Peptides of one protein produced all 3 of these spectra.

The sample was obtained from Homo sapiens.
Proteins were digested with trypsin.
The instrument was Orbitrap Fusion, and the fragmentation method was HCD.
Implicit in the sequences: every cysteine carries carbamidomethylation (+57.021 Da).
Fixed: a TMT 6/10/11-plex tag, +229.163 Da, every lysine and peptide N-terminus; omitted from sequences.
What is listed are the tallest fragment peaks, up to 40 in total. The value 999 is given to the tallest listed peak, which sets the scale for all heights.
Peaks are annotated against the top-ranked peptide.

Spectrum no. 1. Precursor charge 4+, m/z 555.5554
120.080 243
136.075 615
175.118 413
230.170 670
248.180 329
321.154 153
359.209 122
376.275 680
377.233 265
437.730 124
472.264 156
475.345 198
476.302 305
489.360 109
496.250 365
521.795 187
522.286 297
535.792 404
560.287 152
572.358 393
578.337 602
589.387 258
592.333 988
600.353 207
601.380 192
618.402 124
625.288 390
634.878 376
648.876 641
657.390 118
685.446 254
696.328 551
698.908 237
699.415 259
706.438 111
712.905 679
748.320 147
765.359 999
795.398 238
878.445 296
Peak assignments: 175.118: y1 | 496.250: y4 | 625.288: y5 | 696.328: y6 | 795.398: y7 | 560.287: b4 | 437.730: b7(2+) | 535.792: b9(2+) | 592.333: b10(2+) | 648.876: b11(2+) | 712.905: b12(2+) | 321.154: y2-NH3 | 136.075: imm(Y) | 230.170: whole tag
Peptide call: ASGDSARPVLLQVAESAYR
Certainty: 0.99
Runners-up: -

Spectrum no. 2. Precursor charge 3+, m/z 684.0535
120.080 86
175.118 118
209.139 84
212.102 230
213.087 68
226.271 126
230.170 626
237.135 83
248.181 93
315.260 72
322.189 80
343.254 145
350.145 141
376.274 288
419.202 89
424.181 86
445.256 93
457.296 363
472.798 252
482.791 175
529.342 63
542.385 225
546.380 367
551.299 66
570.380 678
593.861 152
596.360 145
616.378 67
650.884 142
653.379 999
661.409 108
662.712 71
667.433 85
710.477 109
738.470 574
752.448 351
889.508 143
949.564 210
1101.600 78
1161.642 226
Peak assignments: 376.274: y1 | 596.360: y3 | 653.379: y4 | 752.448: y5 | 889.508: y6 | 445.256: y6(2+) | 551.299: y8(2+) | 343.254: b1 | 457.296: b2 | 570.380: b3 | 667.433: b4 | 738.470: b5 | 949.564: b7 | 1161.642: b9 | 315.260: a1 | 542.385: a3 | 710.477: a5 | 209.139: internal HV-CO | 212.102: internal PN | 213.087: internal PD | 237.135: internal HV | 350.145: internal PDH | 424.181: internal PNPD | 230.170: whole tag
Peptide call: INLPAPNPDHVGGYK
Certainty: 0.99
Runners-up: -

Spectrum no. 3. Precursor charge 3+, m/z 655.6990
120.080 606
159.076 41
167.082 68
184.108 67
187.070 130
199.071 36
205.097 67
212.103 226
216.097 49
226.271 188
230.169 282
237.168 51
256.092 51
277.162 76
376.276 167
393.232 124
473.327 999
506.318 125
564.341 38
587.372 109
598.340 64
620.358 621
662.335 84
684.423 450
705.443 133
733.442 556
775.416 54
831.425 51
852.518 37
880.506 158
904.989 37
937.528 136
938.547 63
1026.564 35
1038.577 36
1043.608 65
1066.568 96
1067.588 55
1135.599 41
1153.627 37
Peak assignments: 376.276: y1 | 473.327: y2 | 237.168: y2(2+) | 587.372: y3 | 684.423: y4 | 393.232: b1 | 506.318: b2 | 620.358: b3 | 733.442: b4 | 880.506: b5 | 937.528: b6 | 1066.568: b7 | 1135.599: b8-H2O | 705.443: a4 | 852.518: a5 | 1038.577: a7 | 159.076: internal GE-CO | 184.108: internal PN-CO | 187.070: internal GE | 205.097: internal FG | 212.103: internal PN | 216.097: internal SQ | 120.080: imm(F) | 230.169: whole tag
Peptide call: YLNIFGESQPNPK
Certainty: 0.99
Runners-up: -

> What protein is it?
Electrogenic aspartate/glutamate antiporter SLC25A13, mitochondrial (SLC25A13, Q9UJS0).

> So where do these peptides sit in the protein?
YLNIFGESQPNPK (44-56), ASGDSARPVLLQVAESAYR (313-331), INLPAPNPDHVGGYK (627-641).

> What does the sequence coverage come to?
They cover 47 of 675 residues (7%).